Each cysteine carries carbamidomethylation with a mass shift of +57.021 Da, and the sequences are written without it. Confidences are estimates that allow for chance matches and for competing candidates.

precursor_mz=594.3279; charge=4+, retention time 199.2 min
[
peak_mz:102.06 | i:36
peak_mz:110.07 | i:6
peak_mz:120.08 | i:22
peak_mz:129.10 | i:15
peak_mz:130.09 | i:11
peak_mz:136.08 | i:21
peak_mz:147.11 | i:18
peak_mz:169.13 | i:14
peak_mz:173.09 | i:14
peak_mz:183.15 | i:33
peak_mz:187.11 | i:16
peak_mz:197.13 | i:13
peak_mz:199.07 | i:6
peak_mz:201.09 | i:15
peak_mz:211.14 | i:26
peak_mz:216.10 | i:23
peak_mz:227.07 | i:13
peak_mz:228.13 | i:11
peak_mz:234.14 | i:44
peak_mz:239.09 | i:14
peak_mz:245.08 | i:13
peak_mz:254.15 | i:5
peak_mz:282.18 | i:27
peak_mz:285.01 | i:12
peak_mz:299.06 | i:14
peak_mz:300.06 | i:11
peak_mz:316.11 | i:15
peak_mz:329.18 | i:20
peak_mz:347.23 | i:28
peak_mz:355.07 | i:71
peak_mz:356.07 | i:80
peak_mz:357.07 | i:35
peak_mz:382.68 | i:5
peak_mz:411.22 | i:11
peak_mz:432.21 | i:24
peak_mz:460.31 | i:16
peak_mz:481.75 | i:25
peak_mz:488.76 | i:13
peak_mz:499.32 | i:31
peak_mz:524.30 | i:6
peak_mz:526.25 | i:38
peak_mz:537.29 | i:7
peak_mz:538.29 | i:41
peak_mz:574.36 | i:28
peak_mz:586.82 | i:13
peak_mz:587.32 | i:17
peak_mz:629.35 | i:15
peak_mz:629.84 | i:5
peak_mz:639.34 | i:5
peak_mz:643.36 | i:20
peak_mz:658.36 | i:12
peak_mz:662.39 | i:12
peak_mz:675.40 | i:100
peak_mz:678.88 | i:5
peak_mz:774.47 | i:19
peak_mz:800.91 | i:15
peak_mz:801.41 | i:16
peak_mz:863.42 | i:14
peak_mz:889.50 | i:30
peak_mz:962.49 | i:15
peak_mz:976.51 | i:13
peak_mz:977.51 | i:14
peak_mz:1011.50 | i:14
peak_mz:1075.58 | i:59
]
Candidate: VPTADLEHVLPLAEDVTNILSK
Confidence: 99%
Modified residues: none
Molecular formula: C106H176N26O35
Monoisotopic mass: 2373.2791 Da
Precursor mass error: +1.4 ppm
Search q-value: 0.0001
Taxon: Macaca mulatta
Neutral mass: 2373.282 Da
Peak identities:
[
peak_mz:102.06 | i:36 | ion:imm. E
peak_mz:110.07 | i:6 | ion:imm. H
peak_mz:120.08 | i:22 | ion:unassigned
peak_mz:129.10 | i:15 | ion:y1-H2O
peak_mz:130.09 | i:11 | ion:y1-NH3
peak_mz:136.08 | i:21 | ion:unassigned
peak_mz:147.11 | i:18 | ion:y1
peak_mz:169.13 | i:14 | ion:a2
peak_mz:173.09 | i:14 | ion:TA internal
peak_mz:183.15 | i:33 | ion:LP-CO internal
peak_mz:187.11 | i:16 | ion:unassigned
peak_mz:197.13 | i:13 | ion:b2
peak_mz:199.07 | i:6 | ion:unassigned
peak_mz:201.09 | i:15 | ion:AE internal
peak_mz:211.14 | i:26 | ion:LP internal
peak_mz:216.10 | i:23 | ion:TN internal
peak_mz:227.07 | i:13 | ion:ED-H2O internal
peak_mz:228.13 | i:11 | ion:NI internal
peak_mz:234.14 | i:44 | ion:y2
peak_mz:239.09 | i:14 | ion:unassigned
peak_mz:245.08 | i:13 | ion:ED internal
peak_mz:254.15 | i:5 | ion:unassigned
peak_mz:282.18 | i:27 | ion:PLA internal
peak_mz:285.01 | i:12 | ion:unassigned
peak_mz:299.06 | i:14 | ion:unassigned
peak_mz:300.06 | i:11 | ion:unassigned
peak_mz:316.11 | i:15 | ion:AED internal
peak_mz:329.18 | i:20 | ion:TNI internal
peak_mz:347.23 | i:28 | ion:y3
peak_mz:355.07 | i:71 | ion:unassigned
peak_mz:356.07 | i:80 | ion:unassigned
peak_mz:357.07 | i:35 | ion:unassigned
peak_mz:382.68 | i:5 | ion:unassigned
peak_mz:411.22 | i:11 | ion:PLAE internal
peak_mz:432.21 | i:24 | ion:b8²⁺
peak_mz:460.31 | i:16 | ion:y4
peak_mz:481.75 | i:25 | ion:b9²⁺
peak_mz:488.76 | i:13 | ion:unassigned
peak_mz:499.32 | i:31 | ion:unassigned
peak_mz:524.30 | i:6 | ion:unassigned
peak_mz:526.25 | i:38 | ion:PLAED internal
peak_mz:537.29 | i:7 | ion:unassigned
peak_mz:538.29 | i:41 | ion:b10²⁺
peak_mz:574.36 | i:28 | ion:y5
peak_mz:586.82 | i:13 | ion:b11²⁺
peak_mz:587.32 | i:17 | ion:b11²⁺ iso1
peak_mz:629.35 | i:15 | ion:unassigned
peak_mz:629.84 | i:5 | ion:unassigned
peak_mz:639.34 | i:5 | ion:unassigned
peak_mz:643.36 | i:20 | ion:b12²⁺
peak_mz:658.36 | i:12 | ion:unassigned
peak_mz:662.39 | i:12 | ion:unassigned
peak_mz:675.40 | i:100 | ion:y6
peak_mz:678.88 | i:5 | ion:b13²⁺
peak_mz:774.47 | i:19 | ion:y7
peak_mz:800.91 | i:15 | ion:b15²⁺
peak_mz:801.41 | i:16 | ion:b15²⁺ iso1
peak_mz:863.42 | i:14 | ion:b8
peak_mz:889.50 | i:30 | ion:y8
peak_mz:962.49 | i:15 | ion:b9
peak_mz:976.51 | i:13 | ion:unassigned
peak_mz:977.51 | i:14 | ion:unassigned
peak_mz:1011.50 | i:14 | ion:unassigned
peak_mz:1075.58 | i:59 | ion:b10
]

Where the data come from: This sample is of Macaca mulatta origin. The sample: material: cerebrospinal fluid. Protease for the digest: trypsin. How were the spectra acquired? On Q Exactive, using HCD.